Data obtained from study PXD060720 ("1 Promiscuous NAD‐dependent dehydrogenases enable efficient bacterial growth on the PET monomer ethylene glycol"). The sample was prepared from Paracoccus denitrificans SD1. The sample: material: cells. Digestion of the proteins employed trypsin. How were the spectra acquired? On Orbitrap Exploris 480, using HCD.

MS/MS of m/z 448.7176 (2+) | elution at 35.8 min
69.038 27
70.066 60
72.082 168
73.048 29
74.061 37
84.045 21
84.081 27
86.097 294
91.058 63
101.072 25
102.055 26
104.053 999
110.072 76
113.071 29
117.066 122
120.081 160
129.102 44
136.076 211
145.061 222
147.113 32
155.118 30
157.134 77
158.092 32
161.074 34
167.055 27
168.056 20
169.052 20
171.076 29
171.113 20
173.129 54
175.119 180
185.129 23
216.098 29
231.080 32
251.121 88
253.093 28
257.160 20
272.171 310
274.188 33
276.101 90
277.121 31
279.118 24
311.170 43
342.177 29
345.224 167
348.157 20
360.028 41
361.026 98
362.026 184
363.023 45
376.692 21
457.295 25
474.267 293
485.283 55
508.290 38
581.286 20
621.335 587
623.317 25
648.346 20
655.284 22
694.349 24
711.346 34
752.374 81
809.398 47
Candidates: {"SGMFEAVR": 0.99}
Modifications: none | Elemental formula: C38H61N11O12S | Precursor mass error: -1.7 ppm | Explained intensity: 60% | Bond coverage: 7 of 7 | Protein: ABC transporter related protein (Pden_1251, A1B1G2) | Residues: 18-25
Peaks accounted for: 175.119: y1, 274.188: y2, 345.224: y3, 474.267: y4, 621.335: y5, 311.170: y5 2+, 752.374: y6, 376.692: y6 2+, 809.398: y7, 145.061: b2, 276.101: b3, 158.092: y1-NH3, 257.160: y2-NH3, 117.066: a2, 171.113: AV internal, 251.121: MF-CO internal, 277.121: FE internal, 279.118: MF internal, 348.157: FEA internal, 72.082: immonium V, 84.045: immonium E-H2O, 102.055: immonium E, 104.053: immonium M, 120.081: immonium F